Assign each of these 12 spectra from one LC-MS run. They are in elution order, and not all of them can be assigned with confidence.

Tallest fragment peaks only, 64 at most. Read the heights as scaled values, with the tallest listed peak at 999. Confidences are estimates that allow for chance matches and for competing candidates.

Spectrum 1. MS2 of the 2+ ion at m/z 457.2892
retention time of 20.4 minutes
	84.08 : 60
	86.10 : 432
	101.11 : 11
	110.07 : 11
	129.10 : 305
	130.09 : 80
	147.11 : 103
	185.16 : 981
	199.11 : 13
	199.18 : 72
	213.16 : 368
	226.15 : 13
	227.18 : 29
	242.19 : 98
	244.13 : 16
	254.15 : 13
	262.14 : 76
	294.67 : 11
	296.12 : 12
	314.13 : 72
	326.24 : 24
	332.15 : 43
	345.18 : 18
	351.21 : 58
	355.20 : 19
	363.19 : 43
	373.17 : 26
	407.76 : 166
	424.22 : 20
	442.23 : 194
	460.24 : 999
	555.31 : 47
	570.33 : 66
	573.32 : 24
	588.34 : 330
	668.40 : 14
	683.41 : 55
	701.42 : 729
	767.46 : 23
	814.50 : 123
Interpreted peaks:
* 84.08 = imm(K-NH3)
* 86.10 = imm(L/I)
* 101.11 = imm(K)
* 129.10 = y1-H2O
* 130.09 = y1-NH3
* 147.11 = y1
* 185.16 = a2
* 199.11 = int PT
* 199.18 = int II-CO
* 213.16 = b2
* 226.15 = int KP
* 227.18 = int II
* 242.19 = int IK
* 244.13 = y2-H2O
* 262.14 = y2
* 294.67 = y5++
* 296.12 = int PTD-H2O
* 314.13 = int PTD
* 326.24 = b3
* 345.18 = y3-H2O
* 351.21 = y6++
* 363.19 = y3
* 407.76 = y7++
* 442.23 = y4-H2O
* 460.24 = y4
* 570.33 = y5-H2O
* 588.34 = y5
* 683.41 = y6-H2O
* 701.42 = y6
* 767.46 = b7
* 814.50 = y7
Assignment: VIIKPTDK (0.99)
Termini: one end was not made by the enzyme | Stretches of unproven order: none

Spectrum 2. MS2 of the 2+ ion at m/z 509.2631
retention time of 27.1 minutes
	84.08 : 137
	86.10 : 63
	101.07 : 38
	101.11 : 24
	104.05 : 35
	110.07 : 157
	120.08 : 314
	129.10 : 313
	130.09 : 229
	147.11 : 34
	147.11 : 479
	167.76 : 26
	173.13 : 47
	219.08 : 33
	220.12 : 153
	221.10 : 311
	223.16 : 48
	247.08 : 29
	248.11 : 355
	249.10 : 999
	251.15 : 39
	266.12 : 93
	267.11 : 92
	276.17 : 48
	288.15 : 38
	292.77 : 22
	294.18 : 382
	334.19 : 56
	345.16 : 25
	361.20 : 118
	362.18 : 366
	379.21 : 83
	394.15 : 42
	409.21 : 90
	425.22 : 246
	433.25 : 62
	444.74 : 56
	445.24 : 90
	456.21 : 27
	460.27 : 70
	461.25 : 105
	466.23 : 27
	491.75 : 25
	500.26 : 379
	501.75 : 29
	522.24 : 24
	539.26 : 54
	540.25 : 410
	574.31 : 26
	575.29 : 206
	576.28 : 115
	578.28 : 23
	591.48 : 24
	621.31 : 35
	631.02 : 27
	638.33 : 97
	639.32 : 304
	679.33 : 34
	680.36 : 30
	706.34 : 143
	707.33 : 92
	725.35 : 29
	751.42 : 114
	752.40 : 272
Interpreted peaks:
* 84.08 = imm(K-NH3)
* 86.10 = imm(L/I)
* 101.07 = a1
* 101.11 = imm(K)
* 104.05 = imm(M)
* 110.07 = imm(H)
* 120.08 = imm(F)
* 129.10 = y1-H2O
* 130.09 = y1-NH3
* 147.11 = y1
* 219.08 = int N(deam)M-CO
* 223.16 = int HI-CO
* 247.08 = int N(deam)M
* 248.11 = b2-H2O
* 249.10 = b2-NH3
* 251.15 = int HI
* 266.12 = b2
* 276.17 = y2-H2O
* 288.15 = b5-H2O++
* 294.18 = y2
* 361.20 = b3-H2O
* 362.18 = b3-NH3
* 379.21 = b3
* 394.15 = int N(deam)MF
* 425.22 = y3
* 445.24 = y7++
* 460.27 = b4-H2O
* 461.25 = b4-NH3
* 500.26 = precursor-H2O++
* 522.24 = y4-H2O
* 540.25 = y4
* 575.29 = b5-H2O
* 576.28 = b5-NH3
* 639.32 = y5
* 706.34 = b6-H2O
* 752.40 = y6
Assignment: QHIVN(deam)MFK (0.99)
Stretches of unproven order: none

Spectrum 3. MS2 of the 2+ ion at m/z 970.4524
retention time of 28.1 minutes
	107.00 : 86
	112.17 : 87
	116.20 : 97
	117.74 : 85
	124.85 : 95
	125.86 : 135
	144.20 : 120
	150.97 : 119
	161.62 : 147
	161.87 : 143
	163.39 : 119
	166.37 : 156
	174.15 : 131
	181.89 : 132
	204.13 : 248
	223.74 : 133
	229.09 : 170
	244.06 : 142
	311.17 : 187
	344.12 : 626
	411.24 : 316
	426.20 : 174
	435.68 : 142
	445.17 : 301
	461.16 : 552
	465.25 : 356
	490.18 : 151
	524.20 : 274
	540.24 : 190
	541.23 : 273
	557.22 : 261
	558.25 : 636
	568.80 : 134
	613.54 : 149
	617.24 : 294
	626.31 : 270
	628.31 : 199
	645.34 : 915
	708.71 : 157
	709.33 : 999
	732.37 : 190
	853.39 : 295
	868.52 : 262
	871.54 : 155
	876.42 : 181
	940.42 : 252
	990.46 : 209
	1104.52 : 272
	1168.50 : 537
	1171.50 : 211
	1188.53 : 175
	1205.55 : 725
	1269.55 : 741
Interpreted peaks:
* 204.13 = y2
* 229.09 = int GGN
* 311.17 = b3-H2O
* 344.12 = int NND
* 426.20 = b4-NH3
* 445.17 = int TNND
* 465.25 = y4
* 540.24 = b5-H2O
* 541.23 = b5-NH3
* 558.25 = b5
* 645.34 = y6-CH4SO
* 709.33 = y6
* 732.37 = y7-CH4SO
* 853.39 = y8
* 876.42 = y9-CH4SO
* 940.42 = y9
* 990.46 = y10-CH4SO
* 1168.50 = y12
* 1205.55 = y13-CH4SO
* 1269.55 = y13
Assignment: LTNNDITGGNSGSPM(ox)FNGK (0.85); or anything else (0.15)
Termini: one end was not made by the enzyme | Stretches of unproven order: L1-D5, G8-N10, G12-S13, P14-M15, F16-N17, G18-K19

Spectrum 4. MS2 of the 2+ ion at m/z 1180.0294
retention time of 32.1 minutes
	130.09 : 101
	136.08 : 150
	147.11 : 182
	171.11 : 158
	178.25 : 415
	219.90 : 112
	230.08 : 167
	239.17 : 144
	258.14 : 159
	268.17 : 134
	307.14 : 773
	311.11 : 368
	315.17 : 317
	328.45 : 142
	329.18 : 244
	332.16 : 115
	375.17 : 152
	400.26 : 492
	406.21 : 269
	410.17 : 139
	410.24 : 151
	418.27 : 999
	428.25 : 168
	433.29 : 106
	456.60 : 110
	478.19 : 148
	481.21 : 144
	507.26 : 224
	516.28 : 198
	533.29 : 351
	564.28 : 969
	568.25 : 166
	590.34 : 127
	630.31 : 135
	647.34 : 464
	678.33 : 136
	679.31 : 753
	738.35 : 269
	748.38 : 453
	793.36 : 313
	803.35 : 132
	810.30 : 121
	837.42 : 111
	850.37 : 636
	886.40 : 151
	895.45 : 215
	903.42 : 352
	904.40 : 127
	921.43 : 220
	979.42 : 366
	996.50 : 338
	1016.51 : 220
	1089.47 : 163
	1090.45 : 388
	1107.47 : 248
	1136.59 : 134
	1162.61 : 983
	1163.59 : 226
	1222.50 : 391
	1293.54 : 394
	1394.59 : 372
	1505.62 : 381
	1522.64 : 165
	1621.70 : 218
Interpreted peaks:
* 130.09 = y1-NH3
* 136.08 = imm(Y)
* 147.11 = y1
* 171.11 = b2
* 258.14 = b3
* 307.14 = y2
* 311.11 = int YM(ox)
* 315.17 = b4
* 329.18 = int VQT
* 375.17 = int M(ox)VQ
* 400.26 = a5
* 406.21 = y3
* 410.17 = int YM(ox)V
* 410.24 = b5-H2O
* 428.25 = b5
* 481.21 = int GIYM(ox)
* 507.26 = y4
* 564.28 = y5
* 679.31 = y6
* 738.35 = b7
* 793.36 = y7
* 837.42 = b8
* 850.37 = y8
* 979.42 = y9
* 1089.47 = y10-H2O
* 1090.45 = y10-NH3
* 1107.47 = y10
* 1222.50 = y11
* 1293.54 = y12
* 1394.59 = y13
* 1505.62 = y14-NH3
* 1522.64 = y14
* 1621.70 = y15
Assignment: VASGIYM(ox)VQTADQEGNN(deam)GTVC(cam)K (0.90); or VASGIYM(ox)VQTADQEGN(deam)NGTVC(cam)K (0.10)
Same sequence; the site is what is uncertain.
Stretches of unproven order: V1-A2, Y6-M7

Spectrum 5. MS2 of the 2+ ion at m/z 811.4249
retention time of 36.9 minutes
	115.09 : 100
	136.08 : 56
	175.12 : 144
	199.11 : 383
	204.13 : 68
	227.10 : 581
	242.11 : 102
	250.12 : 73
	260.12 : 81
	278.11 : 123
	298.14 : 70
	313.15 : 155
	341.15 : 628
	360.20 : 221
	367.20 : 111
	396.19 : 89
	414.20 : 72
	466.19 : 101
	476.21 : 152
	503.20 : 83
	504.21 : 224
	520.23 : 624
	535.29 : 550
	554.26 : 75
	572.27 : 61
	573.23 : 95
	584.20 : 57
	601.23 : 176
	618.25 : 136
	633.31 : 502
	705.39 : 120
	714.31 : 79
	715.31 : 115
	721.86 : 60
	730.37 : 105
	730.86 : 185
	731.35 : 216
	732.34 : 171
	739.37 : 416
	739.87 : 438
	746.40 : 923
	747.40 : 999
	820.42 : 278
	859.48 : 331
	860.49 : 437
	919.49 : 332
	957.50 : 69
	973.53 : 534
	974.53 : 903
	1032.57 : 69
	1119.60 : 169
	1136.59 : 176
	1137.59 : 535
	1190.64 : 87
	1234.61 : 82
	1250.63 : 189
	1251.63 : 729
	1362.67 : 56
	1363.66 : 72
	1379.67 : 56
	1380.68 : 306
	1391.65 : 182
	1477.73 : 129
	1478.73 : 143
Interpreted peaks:
* 136.08 = imm(Y)
* 204.13 = y2
* 242.11 = b3-H2O
* 260.12 = b3
* 313.15 = b4-H2O
* 367.20 = y3
* 414.20 = b5-H2O
* 535.29 = y5
* 572.27 = b7-H2O
* 705.39 = y7
* 820.42 = y8
* 919.49 = y9
* 1032.57 = y10
* 1119.60 = y11
* 1190.64 = y12
Assignment: SATATASIVN(deam)GLPAYGK (0.90)
Stretches of unproven order: S1-T3, A4-T5, G11-L12, P13-A14, G16-K17

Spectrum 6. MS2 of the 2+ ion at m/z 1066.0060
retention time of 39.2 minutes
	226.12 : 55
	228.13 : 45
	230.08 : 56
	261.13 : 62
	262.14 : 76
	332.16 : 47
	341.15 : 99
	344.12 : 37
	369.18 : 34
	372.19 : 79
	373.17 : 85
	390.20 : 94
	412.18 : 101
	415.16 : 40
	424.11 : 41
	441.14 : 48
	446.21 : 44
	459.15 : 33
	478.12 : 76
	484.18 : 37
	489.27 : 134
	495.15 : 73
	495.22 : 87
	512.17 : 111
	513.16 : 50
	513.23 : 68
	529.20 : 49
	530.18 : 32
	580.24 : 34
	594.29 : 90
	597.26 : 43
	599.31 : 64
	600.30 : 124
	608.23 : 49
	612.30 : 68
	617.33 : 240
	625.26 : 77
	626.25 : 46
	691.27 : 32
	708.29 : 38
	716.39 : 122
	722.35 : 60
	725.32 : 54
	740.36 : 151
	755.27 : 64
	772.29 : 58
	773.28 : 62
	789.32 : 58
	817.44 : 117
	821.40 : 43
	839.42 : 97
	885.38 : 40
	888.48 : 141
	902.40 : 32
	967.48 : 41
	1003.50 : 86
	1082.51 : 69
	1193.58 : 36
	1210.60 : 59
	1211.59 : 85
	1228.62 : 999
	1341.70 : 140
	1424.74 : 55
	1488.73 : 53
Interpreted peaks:
* 226.12 = int PQ
* 228.13 = int VQ
* 230.08 = b2
* 261.13 = int LM(ox)
* 262.14 = y2
* 332.16 = int ALM(ox)
* 341.15 = int PQD
* 344.12 = b3
* 372.19 = y3-H2O
* 373.17 = y3-NH3
* 390.20 = y3
* 412.18 = int PQDA
* 415.16 = int DNNA
* 441.14 = b4-NH3
* 446.21 = int NALM(ox)
* 489.27 = y4
* 512.17 = b5-NH3
* 513.23 = int PQDAT
* 529.20 = b5
* 599.31 = y5-H2O
* 600.30 = y5-NH3
* 612.30 = int PQDATV
* 617.33 = y5
* 625.26 = b6-NH3
* 716.39 = y6
* 725.32 = b7-CH4SO
* 772.29 = b7-NH3
* 789.32 = b7
* 817.44 = y7
* 885.38 = b8-NH3
* 888.48 = y8
* 902.40 = b8
* 1003.50 = y9
* 1210.60 = y11-H2O
* 1211.59 = y11-NH3
* 1228.62 = y11
* 1341.70 = y12
* 1424.74 = y13-CH4SO
* 1488.73 = y13
Assignment: NDNNALM(ox)IPQDATVQVQDK via the M+1 peak (0.80); or NDNN(deam)ALM(ox)IPQDATVQVQDK (0.10)
Either deamidation, or the instrument picked a heavier isotope.

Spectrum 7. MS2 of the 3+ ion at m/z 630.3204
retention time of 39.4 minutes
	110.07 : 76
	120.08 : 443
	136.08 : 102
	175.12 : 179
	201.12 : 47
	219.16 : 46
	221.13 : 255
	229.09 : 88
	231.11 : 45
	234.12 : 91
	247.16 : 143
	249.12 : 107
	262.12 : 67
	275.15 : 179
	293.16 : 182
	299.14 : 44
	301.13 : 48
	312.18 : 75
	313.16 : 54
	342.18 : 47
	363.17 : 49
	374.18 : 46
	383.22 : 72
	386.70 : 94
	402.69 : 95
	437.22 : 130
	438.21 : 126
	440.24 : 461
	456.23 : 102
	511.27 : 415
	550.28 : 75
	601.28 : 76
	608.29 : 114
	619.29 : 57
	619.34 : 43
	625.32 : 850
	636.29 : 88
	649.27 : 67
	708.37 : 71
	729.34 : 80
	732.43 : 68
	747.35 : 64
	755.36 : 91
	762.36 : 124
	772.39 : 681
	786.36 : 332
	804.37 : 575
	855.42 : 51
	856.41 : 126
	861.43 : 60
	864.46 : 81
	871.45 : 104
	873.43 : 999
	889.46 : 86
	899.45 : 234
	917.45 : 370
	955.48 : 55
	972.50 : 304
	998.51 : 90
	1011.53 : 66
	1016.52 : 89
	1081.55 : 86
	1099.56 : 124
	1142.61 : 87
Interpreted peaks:
* 110.07 = imm(H)
* 120.08 = imm(F)
* 136.08 = imm(Y)
* 175.12 = y1
* 201.12 = int VT
* 221.13 = int TF-CO
* 231.11 = int TF-H2O
* 234.12 = int FN-CO
* 249.12 = int TF
* 262.12 = int FN
* 275.15 = b2-H2O
* 293.16 = b2
* 301.13 = int HY
* 312.18 = y2
* 313.16 = y6++
* 363.17 = int TFN
* 374.18 = b5++
* 383.22 = y3
* 386.70 = y7++
* 402.69 = b6++
* 437.22 = y8++
* 438.21 = b3-H2O
* 440.24 = y4
* 456.23 = b3
* 511.27 = y5
* 550.28 = b9-H2O++
* 601.28 = b4-H2O
* 608.29 = y6-NH3
* 619.29 = b4
* 625.32 = y6
* 708.37 = y13-H2O++
* 729.34 = b5-H2O
* 747.35 = b5
* 755.36 = y7-NH3
* 772.39 = y7
* 786.36 = b6-H2O
* 804.37 = b6
* 855.42 = y8-H2O
* 856.41 = y8-NH3
* 873.43 = y8
* 889.46 = a7
* 899.45 = b7-H2O
* 917.45 = b7
* 955.48 = y9-NH3
* 972.50 = y9
* 998.51 = b8-H2O
* 1016.52 = b8
* 1099.56 = b9-H2O
* 1142.61 = y11
Assignment: (ac)-LHYYQGLVTFNAGAHR (0.85); or anything else (0.15)
Stretches of unproven order: L1-H2

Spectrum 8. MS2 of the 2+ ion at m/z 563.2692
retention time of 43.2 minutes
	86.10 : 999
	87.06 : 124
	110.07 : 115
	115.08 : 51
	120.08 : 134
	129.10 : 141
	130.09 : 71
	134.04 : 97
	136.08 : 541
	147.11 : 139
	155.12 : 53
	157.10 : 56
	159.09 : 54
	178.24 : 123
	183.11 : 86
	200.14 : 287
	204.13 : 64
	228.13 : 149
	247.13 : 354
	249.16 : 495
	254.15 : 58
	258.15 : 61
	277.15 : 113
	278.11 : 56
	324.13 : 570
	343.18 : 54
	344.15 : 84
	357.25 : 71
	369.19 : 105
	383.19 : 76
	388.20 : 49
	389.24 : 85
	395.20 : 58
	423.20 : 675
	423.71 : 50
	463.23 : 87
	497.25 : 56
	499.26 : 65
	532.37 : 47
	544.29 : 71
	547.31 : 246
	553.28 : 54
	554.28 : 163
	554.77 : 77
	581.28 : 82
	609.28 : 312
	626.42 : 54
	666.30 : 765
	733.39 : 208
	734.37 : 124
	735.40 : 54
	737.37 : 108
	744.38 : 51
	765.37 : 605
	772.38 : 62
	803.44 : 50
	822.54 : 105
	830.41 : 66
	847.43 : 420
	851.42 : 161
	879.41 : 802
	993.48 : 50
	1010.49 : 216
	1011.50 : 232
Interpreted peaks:
* 86.10 = imm(L/I)
* 87.06 = imm(N)
* 110.07 = imm(H)
* 129.10 = int GV-CO
* 134.04 = y1
* 157.10 = int GV
* 159.09 = imm(W)
* 200.14 = int NL-CO
* 228.13 = int NL
* 247.13 = y2
* 324.13 = b3
* 343.18 = int VWG
* 344.15 = y3-NH3
* 383.19 = b7++
* 395.20 = a4
* 423.20 = b4
* 581.28 = a5
* 609.28 = b5
* 666.30 = b6
* 737.37 = a7
* 765.37 = b7
* 851.42 = a8
* 879.41 = b8
* 993.48 = y9-NH3
Assignment: DAHVWGVNLD (0.99)
Termini: one end was not made by the enzyme | Stretches of unproven order: D1-H3

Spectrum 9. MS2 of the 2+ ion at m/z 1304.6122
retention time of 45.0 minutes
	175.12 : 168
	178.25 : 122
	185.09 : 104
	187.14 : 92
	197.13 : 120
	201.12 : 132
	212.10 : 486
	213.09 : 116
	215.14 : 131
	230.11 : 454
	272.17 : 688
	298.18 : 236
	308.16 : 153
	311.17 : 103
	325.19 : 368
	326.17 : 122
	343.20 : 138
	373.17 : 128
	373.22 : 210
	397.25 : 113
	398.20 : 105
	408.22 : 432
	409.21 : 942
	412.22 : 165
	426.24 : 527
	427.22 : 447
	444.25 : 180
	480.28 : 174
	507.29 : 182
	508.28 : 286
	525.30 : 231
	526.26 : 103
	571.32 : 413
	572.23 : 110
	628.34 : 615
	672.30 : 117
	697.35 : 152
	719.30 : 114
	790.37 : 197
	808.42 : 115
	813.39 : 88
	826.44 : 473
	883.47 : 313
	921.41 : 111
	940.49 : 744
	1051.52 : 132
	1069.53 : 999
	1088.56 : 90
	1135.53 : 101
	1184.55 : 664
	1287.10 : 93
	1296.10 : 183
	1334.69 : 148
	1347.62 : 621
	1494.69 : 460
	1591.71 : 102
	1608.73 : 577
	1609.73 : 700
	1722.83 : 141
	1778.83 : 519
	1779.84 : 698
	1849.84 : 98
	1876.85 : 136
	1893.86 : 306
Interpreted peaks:
* 175.12 = y1
* 187.14 = int TI-CO
* 197.13 = int TI-H2O
* 201.12 = int TV
* 212.10 = b2-H2O
* 213.09 = b2-NH3
* 215.14 = int TI
* 230.11 = b2
* 272.17 = y2
* 325.19 = b3-H2O
* 326.17 = b3-NH3
* 343.20 = b3
* 373.17 = int TVGD
* 373.22 = y3
* 426.24 = b4-H2O
* 427.22 = b4-NH3
* 444.25 = b4
* 525.30 = b5-H2O
* 571.32 = y5
* 628.34 = y6
* 697.35 = b7-H2O
* 808.42 = y8-H2O
* 826.44 = y8
* 883.47 = y9
* 940.49 = y10
* 1051.52 = y11-H2O
* 1069.53 = y11
* 1184.55 = y12
* 1296.10 = precursor-NH3++
* 1347.62 = y13
* 1494.69 = y14
* 1591.71 = y15-NH3
* 1608.73 = y15
* 1609.73 = y15 13C
* 1778.83 = y17
* 1779.84 = y17 13C
* 1876.85 = y18-NH3
* 1893.86 = y18
Assignment: QTITVGDN(deam)GINFYDEGGPTGPTTPR (0.95)
Stretches of unproven order: Q1-T2, V5-D7, G9-I10, P18-T19, P21-T22

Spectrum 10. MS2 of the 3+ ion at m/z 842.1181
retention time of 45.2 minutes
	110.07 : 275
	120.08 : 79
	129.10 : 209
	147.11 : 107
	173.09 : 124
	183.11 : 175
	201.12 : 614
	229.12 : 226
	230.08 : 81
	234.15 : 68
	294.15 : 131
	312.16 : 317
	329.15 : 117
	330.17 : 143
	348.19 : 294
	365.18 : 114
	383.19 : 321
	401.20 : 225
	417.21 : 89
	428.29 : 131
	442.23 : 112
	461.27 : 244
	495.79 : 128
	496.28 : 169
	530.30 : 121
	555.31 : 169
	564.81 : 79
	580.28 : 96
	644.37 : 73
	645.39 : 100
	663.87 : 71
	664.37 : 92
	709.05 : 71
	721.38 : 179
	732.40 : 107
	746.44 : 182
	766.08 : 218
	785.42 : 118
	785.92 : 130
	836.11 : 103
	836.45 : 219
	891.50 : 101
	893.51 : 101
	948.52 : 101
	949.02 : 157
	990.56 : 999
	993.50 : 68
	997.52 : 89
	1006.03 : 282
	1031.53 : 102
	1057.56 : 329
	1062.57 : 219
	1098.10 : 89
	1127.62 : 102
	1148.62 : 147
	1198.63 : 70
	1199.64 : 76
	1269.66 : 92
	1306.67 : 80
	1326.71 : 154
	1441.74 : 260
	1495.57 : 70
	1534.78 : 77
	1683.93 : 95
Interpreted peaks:
* 110.07 = imm(H)
* 120.08 = imm(F)
* 129.10 = y1-H2O
* 147.11 = y1
* 173.09 = int TA
* 201.12 = a2
* 229.12 = b2
* 230.08 = int DN
* 234.15 = y2
* 312.16 = b3-H2O
* 329.15 = int DNV
* 330.17 = b3
* 348.19 = y4
* 383.19 = b4-H2O
* 401.20 = b4
* 417.21 = int PFTA
* 442.23 = int IDNV
* 461.27 = y5
* 495.79 = y10++
* 530.30 = int PFTAI
* 555.31 = y11-H2O++
* 645.39 = y7
* 663.87 = y13++
* 664.37 = y13++ 13C
* 721.38 = y14++
* 732.40 = y21+++
* 746.44 = y8
* 766.08 = y22+++
* 785.42 = y15++
* 785.92 = y15++ 13C
* 836.11 = precursor-H2O+++
* 836.45 = precursor-NH3+++
* 891.50 = y17++
* 893.51 = y9
* 948.52 = y18++
* 949.02 = y18++ 13C
* 990.56 = y10
* 997.52 = y19-NH3++
* 1006.03 = y19++
* 1062.57 = y20++
* 1098.10 = y21++
* 1127.62 = y11
* 1148.62 = y22++
* 1198.63 = b11
* 1199.64 = b11 13C
* 1269.66 = b12
* 1326.71 = y13
* 1441.74 = y14
* 1534.78 = b14
Assignment: EVTAIDNVLKN(deam)AQHPFTAIIGGSK (0.99)
Stretches of unproven order: E1-V2, V8-L9, A18-I19

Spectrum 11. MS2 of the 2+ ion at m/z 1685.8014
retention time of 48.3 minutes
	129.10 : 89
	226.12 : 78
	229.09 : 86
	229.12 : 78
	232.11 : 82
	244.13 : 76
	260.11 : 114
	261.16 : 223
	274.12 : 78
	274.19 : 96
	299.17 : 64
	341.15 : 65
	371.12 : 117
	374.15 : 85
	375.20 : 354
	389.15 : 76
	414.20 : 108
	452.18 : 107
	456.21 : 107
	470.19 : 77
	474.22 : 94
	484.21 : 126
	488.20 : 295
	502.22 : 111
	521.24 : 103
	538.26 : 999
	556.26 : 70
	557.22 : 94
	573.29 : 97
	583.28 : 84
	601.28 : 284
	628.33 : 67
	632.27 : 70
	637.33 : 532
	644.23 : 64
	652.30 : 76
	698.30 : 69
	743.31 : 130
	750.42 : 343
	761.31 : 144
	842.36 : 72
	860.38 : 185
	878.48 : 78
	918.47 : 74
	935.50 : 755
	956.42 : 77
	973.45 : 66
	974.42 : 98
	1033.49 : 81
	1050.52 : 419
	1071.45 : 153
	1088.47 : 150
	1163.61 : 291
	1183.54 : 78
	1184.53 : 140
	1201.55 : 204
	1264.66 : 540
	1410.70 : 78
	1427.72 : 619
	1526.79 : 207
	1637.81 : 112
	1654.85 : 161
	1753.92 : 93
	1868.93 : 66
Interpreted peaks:
* 129.10 = y1-H2O
* 229.09 = int NN
* 229.12 = b2
* 232.11 = int C(cam)V-CO
* 244.13 = y2-NH3
* 260.11 = int C(cam)V
* 261.16 = y2
* 274.12 = int IC(cam)
* 299.17 = int GQL
* 374.15 = int C(cam)VN
* 375.20 = y3
* 389.15 = int DIC(cam)
* 414.20 = int INGE
* 470.19 = b5-H2O
* 488.20 = b5
* 521.24 = y4-NH3
* 538.26 = y4
* 573.29 = a6
* 583.28 = b6-H2O
* 601.28 = b6
* 637.33 = y5
* 743.31 = b7-H2O
* 750.42 = y6
* 761.31 = b7
* 860.38 = b8
* 878.48 = y7
* 918.47 = y8-NH3
* 935.50 = y8
* 956.42 = b9-H2O
* 974.42 = b9
* 1033.49 = y9-NH3
* 1050.52 = y9
* 1071.45 = b10-NH3
* 1088.47 = b10
* 1163.61 = y10
* 1183.54 = b11-H2O
* 1184.53 = b11-NH3
* 1201.55 = b11
* 1264.66 = y11
* 1410.70 = y12-NH3
* 1427.72 = y12
* 1526.79 = y13
* 1637.81 = y14-NH3
* 1654.85 = y14
* 1753.92 = y15
* 1868.93 = y16
Assignment: VEGSDIC(cam)VNNINGEDVQVYTLDGQLVYNNK via the M+1 peak (0.98)
Stretches of unproven order: V1-E2, G3-D5, N12-E14, N29-K30

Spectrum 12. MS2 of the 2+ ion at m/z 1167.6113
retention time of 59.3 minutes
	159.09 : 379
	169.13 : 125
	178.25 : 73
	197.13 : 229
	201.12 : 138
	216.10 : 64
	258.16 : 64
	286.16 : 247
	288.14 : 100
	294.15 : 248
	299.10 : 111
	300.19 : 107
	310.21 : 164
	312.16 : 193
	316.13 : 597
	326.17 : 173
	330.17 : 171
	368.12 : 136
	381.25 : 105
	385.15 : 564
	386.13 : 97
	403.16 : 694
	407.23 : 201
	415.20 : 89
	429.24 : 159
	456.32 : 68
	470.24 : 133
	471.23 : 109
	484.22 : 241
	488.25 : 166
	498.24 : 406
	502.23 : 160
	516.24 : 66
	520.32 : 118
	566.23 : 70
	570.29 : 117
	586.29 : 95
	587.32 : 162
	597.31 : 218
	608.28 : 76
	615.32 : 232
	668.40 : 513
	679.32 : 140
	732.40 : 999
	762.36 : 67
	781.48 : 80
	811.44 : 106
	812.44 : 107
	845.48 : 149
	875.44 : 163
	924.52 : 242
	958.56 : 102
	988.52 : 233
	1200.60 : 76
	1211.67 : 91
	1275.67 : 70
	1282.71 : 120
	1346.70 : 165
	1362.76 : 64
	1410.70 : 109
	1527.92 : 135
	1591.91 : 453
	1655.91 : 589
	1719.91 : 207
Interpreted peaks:
* 159.09 = imm(W)
* 169.13 = int VP-CO
* 197.13 = int VP
* 201.12 = int SI
* 288.14 = a2
* 294.15 = y2
* 300.19 = int SIV
* 310.21 = int IVP
* 312.16 = int ESI-H2O
* 316.13 = b2
* 326.17 = int LPD
* 330.17 = int ESI
* 381.25 = int PVIA
* 385.15 = b3-H2O
* 403.16 = b3
* 407.23 = y3
* 429.24 = int ESIV
* 456.32 = y4-CH4SO
* 488.25 = a4
* 498.24 = b4-H2O
* 516.24 = b4
* 520.32 = y4
* 586.29 = int PDIIM(ox)
* 587.32 = a5
* 597.31 = b5-H2O
* 615.32 = b5
* 668.40 = y6-CH4SO
* 732.40 = y6
* 781.48 = y7-CH4SO
* 811.44 = b7
* 812.44 = b7 13C
* 845.48 = y7
* 924.52 = b8
* 958.56 = y8
* 1275.67 = y11-CH4SO
* 1346.70 = y12-CH4SO
* 1410.70 = y12
* 1655.91 = y15-CH4SO
* 1719.91 = y15
Assignment: WESIVPVIASM(diox)MLLPDIIM(ox)K (0.45); or WESIVPVIASMM(diox)LLPDIIM(ox)K (0.45)
Same sequence; the site is what is uncertain.

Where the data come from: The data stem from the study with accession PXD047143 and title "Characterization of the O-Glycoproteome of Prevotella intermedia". The sample derives from Prevotella intermedia ATCC 25611 = DSM 20706. Experimental condition: strain: ATCC 25611. The peptides come from proteins digested with trypsin. Source instrument: Orbitrap Fusion Lumos.